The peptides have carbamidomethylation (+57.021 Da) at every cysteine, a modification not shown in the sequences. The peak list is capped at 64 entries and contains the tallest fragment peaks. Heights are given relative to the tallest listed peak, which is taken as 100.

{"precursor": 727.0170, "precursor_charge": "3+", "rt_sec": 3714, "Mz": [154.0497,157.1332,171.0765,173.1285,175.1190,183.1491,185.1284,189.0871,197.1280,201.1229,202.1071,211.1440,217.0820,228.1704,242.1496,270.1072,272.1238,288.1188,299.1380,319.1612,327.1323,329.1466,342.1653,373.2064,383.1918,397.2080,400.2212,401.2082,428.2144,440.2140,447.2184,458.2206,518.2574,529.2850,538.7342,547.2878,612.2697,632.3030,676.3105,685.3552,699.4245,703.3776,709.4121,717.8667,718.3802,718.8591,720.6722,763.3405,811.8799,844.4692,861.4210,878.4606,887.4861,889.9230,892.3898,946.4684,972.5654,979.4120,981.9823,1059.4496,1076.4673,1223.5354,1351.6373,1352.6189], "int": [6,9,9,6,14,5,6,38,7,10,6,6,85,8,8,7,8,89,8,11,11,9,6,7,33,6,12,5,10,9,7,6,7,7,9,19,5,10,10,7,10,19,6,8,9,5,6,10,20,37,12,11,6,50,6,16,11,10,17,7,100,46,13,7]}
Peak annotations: 319.1612 -> y3, 447.2184 -> y4, 518.2574 -> y5, 632.3030 -> y6, 763.3405 -> y7, 892.3898 -> y8, 979.4120 -> y9, 1076.4673 -> y10, 538.7342 -> y10++, 1223.5354 -> y11, 612.2697 -> y11++, 1351.6373 -> y12, 676.3105 -> y12++, 811.8799 -> y15++, 861.4210 -> y16++, 889.9230 -> y17++, 946.4684 -> y18++, 981.9823 -> y19++, 217.0820 -> b2, 288.1188 -> b3, 401.2082 -> b4, 458.2206 -> b5, 1059.4496 -> y10-NH3, 270.1072 -> b3-H2O, 383.1918 -> b4-H2O, 440.2140 -> b5-H2O, 189.0871 -> a2, 373.2064 -> a4, 157.1332 -> internal AL-CO, 185.1284 -> internal AL, 228.1704 -> internal VK, 242.1496 -> internal ALG, 272.1238 -> internal VGD, 329.1466 -> internal GVGD, 400.2212 -> internal GDVK
Call: SEALGVGDVKFPSEMNAQGDK (almost certain)
Chemical formula: C92H147N25O34S
Error: +1.3 ppm
Share of listed intensity explained: 72%
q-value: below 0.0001
Protein: Testin (Tes, P47226)
Location: 189-209
Measured neutral mass: 2178.029 Da

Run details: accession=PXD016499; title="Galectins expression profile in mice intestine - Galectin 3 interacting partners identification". Origin (species): Mus musculus. The study asks whether glycolipid- and galectin-driven (GL-Lect) endocytosis operates in mouse intestinal enterocytes. Galectins in jejunum enterocyte lysates were enriched with lactose beads and identified by MS. His-tagged galectin-3 bound to jejunum (versus PBS alone) was pulled down with Ni-NTA to identify its binding partners. Experimental condition: strain: C57BL/6; material: jejunum enterocytes. Digested with trypsin. These are HCD spectra.